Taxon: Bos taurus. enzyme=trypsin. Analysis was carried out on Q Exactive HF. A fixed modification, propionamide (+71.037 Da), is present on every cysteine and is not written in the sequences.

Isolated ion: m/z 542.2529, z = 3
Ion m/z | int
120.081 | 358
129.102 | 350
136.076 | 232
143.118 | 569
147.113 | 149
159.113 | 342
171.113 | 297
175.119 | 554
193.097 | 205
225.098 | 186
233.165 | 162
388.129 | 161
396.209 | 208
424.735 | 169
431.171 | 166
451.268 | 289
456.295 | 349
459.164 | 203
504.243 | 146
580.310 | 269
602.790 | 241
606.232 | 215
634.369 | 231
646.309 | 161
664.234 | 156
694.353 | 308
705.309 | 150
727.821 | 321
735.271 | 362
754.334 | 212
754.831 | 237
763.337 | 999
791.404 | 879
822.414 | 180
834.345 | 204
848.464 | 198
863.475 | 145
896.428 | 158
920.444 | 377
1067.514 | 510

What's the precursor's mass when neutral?
Taking the proton mass 1.00728 off the m/z and then multiplying by 3 gives 1623.737 Da.

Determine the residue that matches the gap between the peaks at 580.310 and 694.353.
The match is asparagine (N): gap 114.043, residue mass 114.043.

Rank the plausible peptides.
VAM(diox)SHFEPNEYIR
Chance of being right: 90%

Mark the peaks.
120.081 immonium F, 136.076 immonium Y, 143.118 a2, 171.113 b2, 175.119 y1, 225.098 internal-SH, 388.129 internal-M(diox)SH, 396.209 y6 2+, 451.268 y3, 459.164 internal-AM(diox)SH, 580.310 y4, 602.790 y9 2+, 646.309 y10 2+, 694.353 y5, 705.309 b6, 727.821 y11 2+, 754.334 y12-H2O 2+, 754.831 y12-NH3 2+, 763.337 y12 2+, 791.404 y6, 834.345 b7, 920.444 y7, 1067.514 y8